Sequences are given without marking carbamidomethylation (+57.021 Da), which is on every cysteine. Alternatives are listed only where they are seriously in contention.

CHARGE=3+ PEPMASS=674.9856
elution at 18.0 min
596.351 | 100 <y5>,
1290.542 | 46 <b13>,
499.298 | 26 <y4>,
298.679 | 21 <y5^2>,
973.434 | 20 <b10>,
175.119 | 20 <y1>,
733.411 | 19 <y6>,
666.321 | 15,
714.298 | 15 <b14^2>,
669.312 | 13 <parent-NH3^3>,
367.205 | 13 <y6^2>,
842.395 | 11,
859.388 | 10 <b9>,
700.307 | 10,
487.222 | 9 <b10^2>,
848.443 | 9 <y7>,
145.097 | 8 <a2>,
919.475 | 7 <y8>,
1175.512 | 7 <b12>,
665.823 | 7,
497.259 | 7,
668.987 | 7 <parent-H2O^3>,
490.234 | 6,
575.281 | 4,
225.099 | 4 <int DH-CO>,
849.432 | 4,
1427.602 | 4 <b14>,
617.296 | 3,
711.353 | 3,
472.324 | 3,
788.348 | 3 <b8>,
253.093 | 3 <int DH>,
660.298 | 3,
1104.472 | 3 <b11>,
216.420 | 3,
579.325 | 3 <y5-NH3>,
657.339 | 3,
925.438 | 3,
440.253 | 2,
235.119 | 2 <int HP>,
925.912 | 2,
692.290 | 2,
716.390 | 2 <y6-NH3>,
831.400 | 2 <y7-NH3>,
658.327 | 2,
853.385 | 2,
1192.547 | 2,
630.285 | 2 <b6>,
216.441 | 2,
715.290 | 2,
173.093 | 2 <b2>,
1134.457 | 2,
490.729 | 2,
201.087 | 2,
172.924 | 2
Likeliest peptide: TAGRDEASANMADHPPVQR, probability 99%
PTMs: none; Monoisotopic mass: 2021.9337 Da; Matched intensity: 77%; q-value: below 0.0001; Species: Frankia alni; Stretches of unproven order: T1-A2, G3-E6, A7-S8, P16-Q18
Probable second peptide in the scan: AELGHMVDAGHGR, charge 2, m/z 675.32; its peaks: b2 201.087, y5 497.259, y7 711.353, y8 842.395, b8 853.385

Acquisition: The sample is from Frankia alni ACN14a. Experimental condition: strain: ACN14a. The sample was digested using trypsin. Tandem mass spectra were obtained on Q Exactive.